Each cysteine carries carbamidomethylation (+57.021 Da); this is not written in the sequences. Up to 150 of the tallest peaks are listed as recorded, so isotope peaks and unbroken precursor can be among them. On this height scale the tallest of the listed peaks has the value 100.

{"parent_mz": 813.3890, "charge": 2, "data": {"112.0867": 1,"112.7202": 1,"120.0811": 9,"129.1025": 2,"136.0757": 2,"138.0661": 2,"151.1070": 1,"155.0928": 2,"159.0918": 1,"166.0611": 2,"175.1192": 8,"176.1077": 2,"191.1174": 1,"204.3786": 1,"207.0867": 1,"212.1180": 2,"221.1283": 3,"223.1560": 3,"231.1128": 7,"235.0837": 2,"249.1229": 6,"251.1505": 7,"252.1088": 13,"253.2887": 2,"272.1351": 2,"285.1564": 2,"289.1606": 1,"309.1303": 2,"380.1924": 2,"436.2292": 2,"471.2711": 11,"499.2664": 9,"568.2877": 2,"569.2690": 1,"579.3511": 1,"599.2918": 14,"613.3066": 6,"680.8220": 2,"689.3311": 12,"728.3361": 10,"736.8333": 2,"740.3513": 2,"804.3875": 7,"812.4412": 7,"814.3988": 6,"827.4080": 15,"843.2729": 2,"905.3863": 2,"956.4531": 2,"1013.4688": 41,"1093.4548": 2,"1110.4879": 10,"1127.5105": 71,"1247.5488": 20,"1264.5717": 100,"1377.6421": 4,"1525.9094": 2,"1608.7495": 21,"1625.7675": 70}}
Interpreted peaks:
mz,ion
175.1192,y1 +R
289.1606,y2 +N
436.2292,y3 +F
599.2918,y4 +Y
728.3361,y5 +E
827.4080,y6 +V
956.4531,y7 +E
1013.4688,y8 +G
1127.5105,y9 +N
1264.5717,y10 +H
1377.6421,y11 +I
689.3311,y11^2+
249.1229,b2 +FT
499.2664,b4 +IH
613.3066,b5 +N
272.1351,y2-NH3
1110.4879,y9-NH3
1247.5488,y10-NH3
680.8220,y11-NH3^2+
231.1128,b2-H2O
221.1283,a2
471.2711,a4
804.3875,parent-H2O^2+
1625.7675,parent
223.1560,int. IH-CO
251.1505,int. IH
252.1088,int. HN
309.1303,int. HNG
112.0867,imm. R-NH3
120.0811,imm. F
136.0757,imm. Y
Likeliest peptide: FTIHNGEVEYFNR (prob. 99%)
Modified residues: none; Elemental formula: C74H104N20O22; Precursor error: +0.0 ppm; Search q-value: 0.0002

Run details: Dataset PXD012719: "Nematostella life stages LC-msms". This sample is of Nematostella vectensis origin. Protein digestion was performed with trypsin. The mass spectrometer was Q Exactive. Fragment m/z values are singly charged equivalents where a charge could be assigned, and as recorded otherwise.